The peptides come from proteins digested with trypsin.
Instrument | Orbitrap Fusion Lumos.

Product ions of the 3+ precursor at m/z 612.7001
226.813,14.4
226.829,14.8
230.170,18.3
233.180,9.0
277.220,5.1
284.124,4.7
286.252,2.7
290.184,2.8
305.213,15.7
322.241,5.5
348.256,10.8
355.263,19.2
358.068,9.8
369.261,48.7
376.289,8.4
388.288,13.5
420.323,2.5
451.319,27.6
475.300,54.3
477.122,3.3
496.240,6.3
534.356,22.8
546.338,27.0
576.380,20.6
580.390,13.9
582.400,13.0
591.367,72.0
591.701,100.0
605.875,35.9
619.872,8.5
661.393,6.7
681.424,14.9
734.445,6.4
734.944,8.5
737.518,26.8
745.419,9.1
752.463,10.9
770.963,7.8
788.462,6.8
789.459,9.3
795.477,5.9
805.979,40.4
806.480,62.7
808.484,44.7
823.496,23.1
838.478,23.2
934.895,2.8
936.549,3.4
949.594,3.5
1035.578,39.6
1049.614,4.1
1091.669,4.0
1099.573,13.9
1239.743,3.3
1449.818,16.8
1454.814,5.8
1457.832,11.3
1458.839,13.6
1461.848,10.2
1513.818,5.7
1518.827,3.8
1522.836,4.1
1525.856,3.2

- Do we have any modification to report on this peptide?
  Yes. On the peptide: a TMTpro tag on the N-terminus, a TMTpro tag on K1, deamidation on N3, oxidation on M7 and a TMTpro tag on K8.

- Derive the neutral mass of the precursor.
  First m/z − 1.00728, then × 3: 1835.078 Da.

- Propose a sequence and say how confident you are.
  1. [+304.2071]-K[+304.2071]PN[+0.9840]AAFM[+15.9949]K[+304.2071] (high)

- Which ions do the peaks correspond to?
  451.319 = y(1), 745.419 = y(3), 1099.573 = y(7), 737.518 = b(1), 369.261 = b(1) 2+, 949.594 = b(3), 475.300 = b(3) 2+, 1091.669 = b(5), 546.338 = b(5) 2+, 619.872 = b(6) 2+, 534.356 = y(2)-CH4SO, 681.424 = y(3)-CH4SO, 752.463 = y(4)-CH4SO, 823.496 = y(5)-CH4SO, 1035.578 = y(7)-CH4SO, 591.367 = precursor-CH4SO 3+, 284.124 = int. PN[+0.9840]A, 305.213 = cleaved tag, 591.701 = precursor-CH4SO 3+ iso1

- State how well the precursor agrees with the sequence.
  Calculated m/z 612.7005 implies an error of -0.7 ppm.

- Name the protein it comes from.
  DM2 domain-containing protein (Bd1337, Q6MNC2), residues 59 to 66.

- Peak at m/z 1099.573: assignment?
  The identity of the m/z 1099.573 peak is y(7): the last 7 residues (PNAAFMK), charge 1+.